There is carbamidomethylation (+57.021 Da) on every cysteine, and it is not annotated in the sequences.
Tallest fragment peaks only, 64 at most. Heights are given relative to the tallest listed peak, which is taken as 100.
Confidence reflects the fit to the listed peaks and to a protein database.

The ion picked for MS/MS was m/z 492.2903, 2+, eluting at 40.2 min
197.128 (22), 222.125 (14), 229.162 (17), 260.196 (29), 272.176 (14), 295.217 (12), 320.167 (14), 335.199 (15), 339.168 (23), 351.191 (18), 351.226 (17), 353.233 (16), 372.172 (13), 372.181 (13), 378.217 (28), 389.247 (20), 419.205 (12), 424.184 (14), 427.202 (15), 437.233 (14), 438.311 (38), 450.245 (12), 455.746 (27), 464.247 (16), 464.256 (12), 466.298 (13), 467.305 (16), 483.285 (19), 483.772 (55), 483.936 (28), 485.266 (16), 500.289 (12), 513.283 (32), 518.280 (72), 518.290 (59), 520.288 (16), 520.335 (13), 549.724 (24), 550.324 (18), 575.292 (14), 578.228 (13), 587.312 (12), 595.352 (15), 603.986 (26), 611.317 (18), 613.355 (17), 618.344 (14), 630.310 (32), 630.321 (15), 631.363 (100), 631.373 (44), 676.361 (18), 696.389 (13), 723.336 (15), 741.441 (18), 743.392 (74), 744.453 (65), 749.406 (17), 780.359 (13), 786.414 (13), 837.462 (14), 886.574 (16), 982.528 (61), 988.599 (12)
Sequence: (-17.03)-QKLLELEK
Conf.: probable
Alternative assignments: none found
Modifications: cyclisation to pyroglutamate on the N-terminus; Molecular formula: C45H78N10O14; Calculated monoisotopic mass: 982.5699 Da; Precursor error: -3.9 ppm; Matched intensity: 27%; Bond coverage: 5 of 7; Observed mass: 982.566 Da
Identified fragments:
ion	m/z
y3	389.247
y4	518.280
y5	631.363
y6	744.453
b4	466.298
b5	595.352
b7	837.462
y5-H2O	613.355
b2-H2O	222.125
prec-H2O^2	483.285
prec-NH3^2	483.772

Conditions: Source organism: Chryseobacterium nematophagum. Sample conditions: material: culture supernatant (secreted proteins); time: overnight culture; extract: TCA precipitation. The protease here was trypsin. Instrument | timsTOF HT.